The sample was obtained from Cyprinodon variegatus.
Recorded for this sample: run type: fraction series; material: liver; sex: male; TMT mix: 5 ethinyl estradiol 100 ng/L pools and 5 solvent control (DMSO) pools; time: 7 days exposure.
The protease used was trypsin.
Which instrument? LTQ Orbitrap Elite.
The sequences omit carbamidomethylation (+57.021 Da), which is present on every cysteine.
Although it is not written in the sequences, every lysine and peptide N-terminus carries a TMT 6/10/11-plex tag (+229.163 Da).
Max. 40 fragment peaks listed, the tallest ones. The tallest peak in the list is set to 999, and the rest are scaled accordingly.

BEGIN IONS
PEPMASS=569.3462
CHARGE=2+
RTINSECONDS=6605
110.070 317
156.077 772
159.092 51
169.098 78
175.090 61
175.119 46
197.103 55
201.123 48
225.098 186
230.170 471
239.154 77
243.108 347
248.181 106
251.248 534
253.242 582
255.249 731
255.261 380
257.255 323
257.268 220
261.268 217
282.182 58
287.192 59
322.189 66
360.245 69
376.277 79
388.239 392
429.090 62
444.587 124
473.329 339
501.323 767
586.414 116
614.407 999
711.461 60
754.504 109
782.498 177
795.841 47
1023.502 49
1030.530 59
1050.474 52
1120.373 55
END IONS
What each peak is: 156.077 y(1), 243.108 y(2), 287.192 b(1), 388.239 b(2), 501.323 b(3), 614.407 b(4), 711.461 b(5), 782.498 b(6), 225.098 y(2)-H2O, 360.245 a(2), 473.329 a(3), 586.414 a(4), 754.504 a(6), 169.098 int PA, 201.123 int LS, 282.182 int LPA, 110.070 immonium H, 230.170 whole tag
Proposed peptides:
1) GTILPALSH: confident, 99%
Monoisotopic mass: 1136.6756 Da; Share of listed intensity explained: 57%; Bond coverage: 8 of 8